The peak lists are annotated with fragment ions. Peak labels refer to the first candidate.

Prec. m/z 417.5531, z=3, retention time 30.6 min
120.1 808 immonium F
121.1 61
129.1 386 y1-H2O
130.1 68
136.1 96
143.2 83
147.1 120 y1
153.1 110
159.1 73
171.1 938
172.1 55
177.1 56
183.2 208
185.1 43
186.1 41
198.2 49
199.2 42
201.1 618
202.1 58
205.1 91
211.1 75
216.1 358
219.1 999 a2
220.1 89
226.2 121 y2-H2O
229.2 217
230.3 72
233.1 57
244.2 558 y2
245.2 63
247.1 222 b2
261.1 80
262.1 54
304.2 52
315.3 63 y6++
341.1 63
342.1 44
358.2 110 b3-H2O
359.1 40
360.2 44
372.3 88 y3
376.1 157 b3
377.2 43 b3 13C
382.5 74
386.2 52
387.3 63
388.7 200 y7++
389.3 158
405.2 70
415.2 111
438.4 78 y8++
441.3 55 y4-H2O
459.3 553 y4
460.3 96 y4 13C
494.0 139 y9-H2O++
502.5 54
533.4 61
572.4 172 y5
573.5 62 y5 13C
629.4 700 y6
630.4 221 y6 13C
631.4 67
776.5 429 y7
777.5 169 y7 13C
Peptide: DMEVFGISKPK (0.99)
Mods: none; Formula: C56H91N13O17S; Mass error: -0.2 ppm; Bonds covered: 9 of 10; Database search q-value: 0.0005; Protein match: ATP-grasp domain-containing protein (Ccel_3257, B8I0Z0); Protein's organism: Ruminiclostridium cellulolyticum; Observed mass: 1249.637 Da

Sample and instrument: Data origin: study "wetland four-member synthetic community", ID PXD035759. Conditions of this sample: organism: Ruminiclostridium cellulolyticum + Desulfovibrio vulgaris + Methanospirillum hungatei + Methanosaeta concilii; strain: H10 + Hildenborough + JF-1 + GP6; material: cells (quad-culture cell pellet); medium: modified VM medium with 10 g/L cellulose. Protein digestion was performed with trypsin. Run on LTQ Orbitrap Elite, fragmented with HCD. MS2 resolution: low (0.5 m/z tolerance).